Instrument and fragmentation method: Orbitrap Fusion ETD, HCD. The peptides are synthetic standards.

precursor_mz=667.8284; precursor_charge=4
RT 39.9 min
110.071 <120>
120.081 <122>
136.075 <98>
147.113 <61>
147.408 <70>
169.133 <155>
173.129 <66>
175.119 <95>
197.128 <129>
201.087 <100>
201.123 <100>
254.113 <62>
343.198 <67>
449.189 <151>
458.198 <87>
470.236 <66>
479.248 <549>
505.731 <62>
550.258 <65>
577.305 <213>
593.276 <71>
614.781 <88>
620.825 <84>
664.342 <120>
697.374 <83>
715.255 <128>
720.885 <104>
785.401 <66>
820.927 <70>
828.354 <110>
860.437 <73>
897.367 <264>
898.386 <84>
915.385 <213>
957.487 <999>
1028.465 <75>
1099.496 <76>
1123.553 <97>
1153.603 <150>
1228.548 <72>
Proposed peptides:
1. PSHDYDISLAELSSPVPYTNAVHR, 99%
Intensity explained: 90%
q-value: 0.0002
Residues the ladder does not order: P1-D6, P15-V16, T19-H23
Assigned peaks:
110.071 <120> = imm. H
120.081 <122> = none
136.075 <98> = imm. Y
147.113 <61> = none
147.408 <70> = none
169.133 <155> = int. PV-CO
173.129 <66> = int. IS-CO
175.119 <95> = y1+
197.128 <129> = int. PV
201.087 <100> = int. AE
201.123 <100> = int. IS
254.113 <62> = none
343.198 <67> = none
449.189 <151> = b8-H2O++
458.198 <87> = b8++
470.236 <66> = y8-H2O++
479.248 <549> = y8++
505.731 <62> = b9-H2O++
550.258 <65> = b10++
577.305 <213> = y10++
593.276 <71> = none
614.781 <88> = b11++
620.825 <84> = y11++
664.342 <120> = y12++
697.374 <83> = y6+
715.255 <128> = b6+
720.885 <104> = y13++
785.401 <66> = y14++
820.927 <70> = y15++
828.354 <110> = b7+
860.437 <73> = y7+
897.367 <264> = b8-H2O+
898.386 <84> = b8-H2O+ M+1
915.385 <213> = b8+
957.487 <999> = y8+
1028.465 <75> = b9+
1099.496 <76> = b10+
1123.553 <97> = none
1153.603 <150> = y10+
1228.548 <72> = b11+